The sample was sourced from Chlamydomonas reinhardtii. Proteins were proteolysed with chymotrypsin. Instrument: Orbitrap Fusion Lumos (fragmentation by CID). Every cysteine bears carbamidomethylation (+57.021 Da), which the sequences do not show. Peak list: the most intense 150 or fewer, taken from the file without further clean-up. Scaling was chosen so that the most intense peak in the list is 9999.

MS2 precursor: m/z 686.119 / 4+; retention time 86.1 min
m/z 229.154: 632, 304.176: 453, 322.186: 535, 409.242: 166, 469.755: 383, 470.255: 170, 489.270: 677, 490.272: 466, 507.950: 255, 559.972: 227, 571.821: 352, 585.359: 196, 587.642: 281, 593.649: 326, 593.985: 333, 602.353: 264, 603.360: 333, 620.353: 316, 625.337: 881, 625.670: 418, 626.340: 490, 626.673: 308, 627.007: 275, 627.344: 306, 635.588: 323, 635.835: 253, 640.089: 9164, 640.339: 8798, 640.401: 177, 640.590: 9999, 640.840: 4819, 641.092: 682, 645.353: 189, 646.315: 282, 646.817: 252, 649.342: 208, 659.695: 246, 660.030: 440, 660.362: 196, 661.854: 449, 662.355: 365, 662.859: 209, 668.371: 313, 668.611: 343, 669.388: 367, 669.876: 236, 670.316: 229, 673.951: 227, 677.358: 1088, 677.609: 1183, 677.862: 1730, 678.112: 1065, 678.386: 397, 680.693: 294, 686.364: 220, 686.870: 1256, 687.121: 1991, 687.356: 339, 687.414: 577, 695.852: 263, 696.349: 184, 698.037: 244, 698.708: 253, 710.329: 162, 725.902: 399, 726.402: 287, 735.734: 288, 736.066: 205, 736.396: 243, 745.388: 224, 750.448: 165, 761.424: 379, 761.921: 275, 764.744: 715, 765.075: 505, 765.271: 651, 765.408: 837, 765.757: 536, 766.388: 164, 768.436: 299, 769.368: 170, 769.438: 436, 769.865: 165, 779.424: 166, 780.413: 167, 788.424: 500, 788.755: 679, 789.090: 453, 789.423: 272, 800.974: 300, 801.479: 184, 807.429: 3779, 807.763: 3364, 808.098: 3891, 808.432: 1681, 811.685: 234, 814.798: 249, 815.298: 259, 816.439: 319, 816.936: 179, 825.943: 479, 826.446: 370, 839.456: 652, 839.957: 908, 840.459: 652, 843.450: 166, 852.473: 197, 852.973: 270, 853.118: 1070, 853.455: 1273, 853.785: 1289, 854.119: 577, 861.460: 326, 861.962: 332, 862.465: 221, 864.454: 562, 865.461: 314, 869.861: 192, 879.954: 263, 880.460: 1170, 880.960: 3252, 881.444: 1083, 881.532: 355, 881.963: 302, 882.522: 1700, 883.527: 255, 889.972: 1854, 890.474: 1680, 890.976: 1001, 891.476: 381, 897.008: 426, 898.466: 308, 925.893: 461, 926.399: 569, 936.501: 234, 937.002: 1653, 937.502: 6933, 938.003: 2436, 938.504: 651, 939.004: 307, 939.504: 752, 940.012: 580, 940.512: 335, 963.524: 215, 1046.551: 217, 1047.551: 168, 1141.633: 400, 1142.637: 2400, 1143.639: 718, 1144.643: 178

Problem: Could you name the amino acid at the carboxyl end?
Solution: The residue is tyrosine (Y).

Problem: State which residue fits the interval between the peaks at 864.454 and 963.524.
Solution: The distance between the peaks is 99.070, which fits the residue mass of valine (V), 99.068.

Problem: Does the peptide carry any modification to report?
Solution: No, none.

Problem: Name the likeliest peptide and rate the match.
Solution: AIHGASIDVVGAEAKAIAETLRTREY [confident]

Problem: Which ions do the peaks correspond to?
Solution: b3-H2O 304.176, b3 322.186, y7 2+ 469.755, y7 2+ isotope 470.255, y13 3+ 507.950, y16 3+ 593.649, y16 3+ isotope 593.985, y24 4+ 640.089, y24 4+ isotope 640.339, y24 4+ 2nd isotope 640.590, y24 4+ 3rd isotope 640.840, y18 3+ 659.695, y18 3+ isotope 660.030, y18 3+ 2nd isotope 660.362, y11 2+ 661.854, y11 2+ isotope 662.355, y11 2+ 2nd isotope 662.859, y19 3+ 698.037, y12 2+ 725.902, y12 2+ isotope 726.402, y20 3+ 735.734, y20 3+ isotope 736.066, y20 3+ 2nd isotope 736.396, y13 2+ 761.424, y13 2+ isotope 761.921, y21 3+ 764.744, y21 3+ isotope 765.075, y21 3+ 2nd isotope 765.408, y22 3+ 788.424, y22 3+ isotope 788.755, y22 3+ 2nd isotope 789.090, y22 3+ 3rd isotope 789.423, y23 3+ 807.429, y23 3+ isotope 807.763, y23 3+ 2nd isotope 808.098, y23 3+ 3rd isotope 808.432, y14 2+ 825.943, y14 2+ isotope 826.446, y24 3+ 853.118, y24 3+ isotope 853.455, y24 3+ 2nd isotope 853.785, y24 3+ 3rd isotope 854.119, y15 2+ 861.460, y15 2+ isotope 861.962, y15 2+ 2nd isotope 862.465, b9 864.454, b9 isotope 865.461, y16-H2O 2+ 880.960, y16 2+ 889.972, y16 2+ isotope 890.474, y16 2+ 2nd isotope 890.976, y16 2+ 3rd isotope 891.476, y17 2+ 939.504, y17 2+ isotope 940.012, y17 2+ 2nd isotope 940.512, b10 963.524, y19 2+ 1046.551